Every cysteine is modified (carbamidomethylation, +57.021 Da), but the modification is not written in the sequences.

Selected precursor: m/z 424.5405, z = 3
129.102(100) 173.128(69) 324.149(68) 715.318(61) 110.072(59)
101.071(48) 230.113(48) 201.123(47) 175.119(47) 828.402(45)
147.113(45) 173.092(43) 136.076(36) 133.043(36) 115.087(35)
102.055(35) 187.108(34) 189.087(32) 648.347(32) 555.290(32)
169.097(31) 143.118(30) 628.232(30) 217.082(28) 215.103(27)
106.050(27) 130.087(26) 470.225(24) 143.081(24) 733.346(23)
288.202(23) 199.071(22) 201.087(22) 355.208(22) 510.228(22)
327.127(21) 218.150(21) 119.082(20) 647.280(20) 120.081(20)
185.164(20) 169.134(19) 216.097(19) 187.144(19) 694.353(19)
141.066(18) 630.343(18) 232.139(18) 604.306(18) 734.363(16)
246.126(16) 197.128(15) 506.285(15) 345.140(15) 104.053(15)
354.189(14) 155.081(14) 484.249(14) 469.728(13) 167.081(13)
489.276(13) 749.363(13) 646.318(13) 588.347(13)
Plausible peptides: {"VDTQLCAEHAK": "99%"}
Mods: only the fixed ones | Elemental formula: C52H86N16O19S | Precursor mass error: +1.6 ppm | Explained intensity: 40% | Source protein: Histone H3 (GL50803_00135231, E2RU29) | Position in protein: 109-119 | Taxon: Giardia intestinalis | Neutral mass: 1270.600 Da | Termini: one end was not made by the enzyme
Peaks accounted for: 101.071 -> immonium Q; 102.055 -> immonium E; 110.072 -> immonium H; 129.102 -> y1-H2O; 130.087 -> y1-NH3; 133.043 -> immonium C(cam); 147.113 -> y1; 187.108 -> a2; 201.123 -> y2-NH3; 215.103 -> b2; 218.150 -> y2; 327.127 -> internal DTQ-H2O; 345.140 -> internal DTQ; 355.208 -> y3; 469.728 -> y8-H2O 2+; 470.225 -> y8-NH3 2+; 484.249 -> y4; 555.290 -> y5; 715.318 -> y6; 828.402 -> y7

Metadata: The sample material stems from Giardia lamblia ATCC 50803. Recorded for this sample: material: trophozoite cells; medium: TYI-S-33; strain: WB-C6; genotype: parental, metronidazole sensitive. Protease for the digest: trypsin. Tandem mass spectra were obtained on Q Exactive Plus by means of HCD fragmentation.